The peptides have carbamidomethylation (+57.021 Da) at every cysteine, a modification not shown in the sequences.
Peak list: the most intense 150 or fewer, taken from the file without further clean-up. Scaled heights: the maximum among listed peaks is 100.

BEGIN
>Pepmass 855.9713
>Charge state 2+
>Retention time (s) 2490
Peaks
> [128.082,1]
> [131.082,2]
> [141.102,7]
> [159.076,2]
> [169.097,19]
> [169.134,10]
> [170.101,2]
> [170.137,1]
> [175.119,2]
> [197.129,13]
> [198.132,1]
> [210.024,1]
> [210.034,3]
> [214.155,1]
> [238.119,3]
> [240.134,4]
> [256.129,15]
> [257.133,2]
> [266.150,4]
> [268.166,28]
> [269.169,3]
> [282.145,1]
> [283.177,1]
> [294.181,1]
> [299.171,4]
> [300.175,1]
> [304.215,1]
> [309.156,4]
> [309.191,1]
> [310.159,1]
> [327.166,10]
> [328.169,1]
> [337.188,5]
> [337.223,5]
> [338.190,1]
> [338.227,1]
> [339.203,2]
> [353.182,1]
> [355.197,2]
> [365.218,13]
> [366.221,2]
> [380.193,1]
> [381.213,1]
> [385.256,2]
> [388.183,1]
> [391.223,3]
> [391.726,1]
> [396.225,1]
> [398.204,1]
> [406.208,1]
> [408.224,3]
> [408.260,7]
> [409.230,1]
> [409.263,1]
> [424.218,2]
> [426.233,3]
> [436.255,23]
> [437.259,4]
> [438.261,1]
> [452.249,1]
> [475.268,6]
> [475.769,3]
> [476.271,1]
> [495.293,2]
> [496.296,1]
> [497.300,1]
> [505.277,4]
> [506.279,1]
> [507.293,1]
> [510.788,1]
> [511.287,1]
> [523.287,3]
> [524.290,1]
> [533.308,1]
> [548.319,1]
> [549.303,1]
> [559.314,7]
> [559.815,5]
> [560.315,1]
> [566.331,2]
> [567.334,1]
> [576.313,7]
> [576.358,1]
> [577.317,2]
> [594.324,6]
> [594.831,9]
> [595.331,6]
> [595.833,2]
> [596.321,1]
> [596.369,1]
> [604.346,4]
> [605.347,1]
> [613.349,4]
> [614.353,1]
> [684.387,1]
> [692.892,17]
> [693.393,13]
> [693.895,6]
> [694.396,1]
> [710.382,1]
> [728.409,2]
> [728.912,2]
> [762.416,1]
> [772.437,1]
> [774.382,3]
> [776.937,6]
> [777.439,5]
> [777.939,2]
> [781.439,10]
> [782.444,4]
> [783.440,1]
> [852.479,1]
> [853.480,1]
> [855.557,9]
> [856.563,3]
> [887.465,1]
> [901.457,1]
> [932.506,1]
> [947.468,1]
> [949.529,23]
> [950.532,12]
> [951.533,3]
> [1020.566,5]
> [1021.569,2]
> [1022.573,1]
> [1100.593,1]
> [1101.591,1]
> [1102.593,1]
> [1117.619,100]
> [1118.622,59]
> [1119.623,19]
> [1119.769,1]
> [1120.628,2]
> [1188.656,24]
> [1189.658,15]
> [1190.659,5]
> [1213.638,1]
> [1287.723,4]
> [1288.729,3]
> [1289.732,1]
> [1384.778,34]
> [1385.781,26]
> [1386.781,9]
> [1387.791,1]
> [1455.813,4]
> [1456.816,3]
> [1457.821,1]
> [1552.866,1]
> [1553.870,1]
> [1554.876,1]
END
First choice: SAPAPVAPAPAPAPMPIR
Probability correct: 0.99
Matched intensity: 91% | Bond coverage: 14 of 17 | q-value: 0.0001
Ion assignments: 175.119 y1 | 385.256 y3 | 613.349 y5 | 684.387 y6 | 781.439 y7 | 852.479 y8 | 949.529 y9 | 475.268 y9 2+ | 1020.566 y10 | 510.788 y10 2+ | 1117.619 y11 | 559.314 y11 2+ | 1188.656 y12 | 594.831 y12 2+ | 1287.723 y13 | 1384.778 y14 | 692.892 y14 2+ | 1455.813 y15 | 728.409 y15 2+ | 1552.866 y16 | 776.937 y16 2+ | 159.076 b2 | 256.129 b3 | 327.166 b4 | 424.218 b5 | 523.287 b6 | 594.324 b7 | 762.416 b9 | 596.321 y5-NH3 | 932.506 y9-NH3 | 1100.593 y11-NH3 | 238.119 b3-H2O | 309.156 b4-H2O | 406.208 b5-H2O | 505.277 b6-H2O | 576.313 b7-H2O | 131.082 a2 | 299.171 a4 | 396.225 a5 | 495.293 a6 | 566.331 a7 | 141.102 int(AP-CO) | 169.097 int(AP) | 169.134 int(PV-CO) | 197.129 int(PV) | 240.134 int(APA) | 266.150 int(PAP) | 268.166 int(APV) | 337.188 int(APAP) | 339.203 int(APVA) | 365.218 int(PAPV) | 436.255 int(PAPVA) | 533.308 int(PAPVAP) | 170.101 int(AP) isotope | 170.137 int(PV-CO) isotope | 198.132 int(PV) isotope | 257.133 b3 isotope | 269.169 int(APV) isotope | 300.175 a4 isotope | 310.159 b4-H2O isotope | 328.169 b4 isotope | 338.190 int(APAP) isotope | 366.221 int(PAPV) isotope | 437.259 int(PAPVA) isotope | 438.261 int(PAPVA) 2nd isotope | 475.769 y9 2+ isotope | 476.271 y9 2+ 2nd isotope | 506.279 b6-H2O isotope | 511.287 y10 2+ isotope | 524.290 b6 isotope | 559.815 y11 2+ isotope | 560.315 y11 2+ 2nd isotope | 567.334 a7 isotope | 577.317 b7-H2O isotope | 595.331 y12 2+ isotope | 595.833 y12 2+ 2nd isotope | 614.353 y5 isotope | 693.393 y14 2+ isotope | 693.895 y14 2+ 2nd isotope | 694.396 y14 2+ 3rd isotope | 728.912 y15 2+ isotope | 777.439 y16 2+ isotope | 777.939 y16 2+ 2nd isotope | 782.444 y7 isotope | 783.440 y7 2nd isotope | 853.480 y8 isotope | 950.532 y9 isotope | 951.533 y9 2nd isotope | 1021.569 y10 isotope | 1022.573 y10 2nd isotope | 1101.591 y11-NH3 isotope | 1102.593 y11-NH3 2nd isotope | 1118.622 y11 isotope | 1119.623 y11 2nd isotope | 1120.628 y11 3rd isotope | 1189.658 y12 isotope | 1190.659 y12 2nd isotope | 1288.729 y13 isotope | 1289.732 y13 2nd isotope | 1385.781 y14 isotope | 1386.781 y14 2nd isotope | 1387.791 y14 3rd isotope | 1456.816 y15 isotope | 1457.821 y15 2nd isotope | 1553.870 y16 isotope | 1554.876 y16 2nd isotope

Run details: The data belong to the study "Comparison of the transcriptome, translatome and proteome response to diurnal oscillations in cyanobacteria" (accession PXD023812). The sample was obtained from Synechocystis sp. PCC 6803 substr. GT-I. Recorded for this sample: strain: PCC 6803 substrain GT-I; material: cells; medium: BG-11; setting: turbidostat photobioreactor, artificial day-night light regime, 7% CO2. The proteins underwent trypsin digestion. Spectra from Q Exactive HF, fragmentation method HCD.